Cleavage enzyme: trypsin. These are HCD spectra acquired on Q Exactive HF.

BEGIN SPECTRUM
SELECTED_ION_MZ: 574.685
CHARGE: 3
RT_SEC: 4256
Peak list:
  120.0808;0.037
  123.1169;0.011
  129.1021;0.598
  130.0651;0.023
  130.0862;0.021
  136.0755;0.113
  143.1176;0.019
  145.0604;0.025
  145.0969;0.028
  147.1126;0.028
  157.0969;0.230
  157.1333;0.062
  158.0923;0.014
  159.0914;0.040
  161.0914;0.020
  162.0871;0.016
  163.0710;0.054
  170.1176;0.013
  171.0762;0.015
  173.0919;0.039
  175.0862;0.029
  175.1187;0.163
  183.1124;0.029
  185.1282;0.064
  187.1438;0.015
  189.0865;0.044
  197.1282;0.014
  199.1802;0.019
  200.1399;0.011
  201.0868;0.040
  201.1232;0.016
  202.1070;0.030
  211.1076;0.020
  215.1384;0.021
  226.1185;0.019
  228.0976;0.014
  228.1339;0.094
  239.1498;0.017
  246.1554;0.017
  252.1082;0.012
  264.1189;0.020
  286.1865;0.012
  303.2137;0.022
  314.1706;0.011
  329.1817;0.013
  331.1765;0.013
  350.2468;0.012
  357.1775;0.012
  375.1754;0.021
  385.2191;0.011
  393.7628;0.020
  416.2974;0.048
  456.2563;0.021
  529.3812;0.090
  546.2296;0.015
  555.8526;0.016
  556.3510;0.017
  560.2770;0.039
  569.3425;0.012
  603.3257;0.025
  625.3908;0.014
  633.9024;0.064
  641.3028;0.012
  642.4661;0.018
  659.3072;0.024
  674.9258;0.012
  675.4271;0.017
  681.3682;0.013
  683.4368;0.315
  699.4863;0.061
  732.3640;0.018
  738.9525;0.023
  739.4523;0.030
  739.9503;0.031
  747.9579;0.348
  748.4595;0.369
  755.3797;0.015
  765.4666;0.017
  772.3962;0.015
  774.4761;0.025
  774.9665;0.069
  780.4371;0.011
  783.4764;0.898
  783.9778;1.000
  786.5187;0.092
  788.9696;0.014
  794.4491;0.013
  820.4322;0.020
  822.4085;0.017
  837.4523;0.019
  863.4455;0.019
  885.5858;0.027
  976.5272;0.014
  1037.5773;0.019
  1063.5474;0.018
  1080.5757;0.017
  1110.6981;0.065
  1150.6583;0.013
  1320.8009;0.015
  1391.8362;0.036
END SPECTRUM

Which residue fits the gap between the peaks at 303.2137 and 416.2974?
Delta = 113.0837; match: leucine or isoleucine (L/I) (residue mass 113.0841).

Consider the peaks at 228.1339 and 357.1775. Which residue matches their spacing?
gap=129.0436; residue=glutamate (E); residue mass=129.0426

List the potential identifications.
{"(carb)-IAEVRPQVSGIILKR": "85%"}

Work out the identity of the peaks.
129.1021,a1
145.0604,SG internal
157.0969,b1
158.0923,y1-17
173.0919,AE-28 internal
175.1187,y1
200.1399,a2
201.0868,AE internal
226.1185,PQ internal
228.1339,b2
286.1865,y2-17
303.2137,y2
329.1817,a3
350.2468,y6^2
357.1775,b3
385.2191,EVR internal
393.7628,y7^2
416.2974,y3
456.2563,AEVR internal
529.3812,y4
555.8526,y10^2
556.3510,y10^2 iso1
625.3908,y11-17^2
633.9024,y11^2
642.4661,y5
674.9258,y12-17^2
675.4271,y12-17^2 iso1
683.4368,y12^2
699.4863,y6
738.9525,y13-18^2
739.4523,y13-17^2
739.9503,y13-17^2 iso1
747.9579,y13^2
748.4595,y13^2 iso1
765.4666,b14-18^2
774.9665,y14-17^2
783.4764,y14^2
783.9778,y14^2 iso1
786.5187,y7
820.4322,b7-17
837.4523,b7
885.5858,y8
1063.5474,b10-17
1080.5757,b10
1110.6981,y10

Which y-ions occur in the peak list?
y1, y2, y3, y4, y5, y6, y7, y8, y10, y11, y12, y13 and y14.

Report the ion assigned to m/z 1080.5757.
The signal at m/z 1080.5757 corresponds to b10, namely the first 10 residues (IAEVRPQVSG), charge 1+.

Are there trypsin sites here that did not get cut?
1 found, after K14.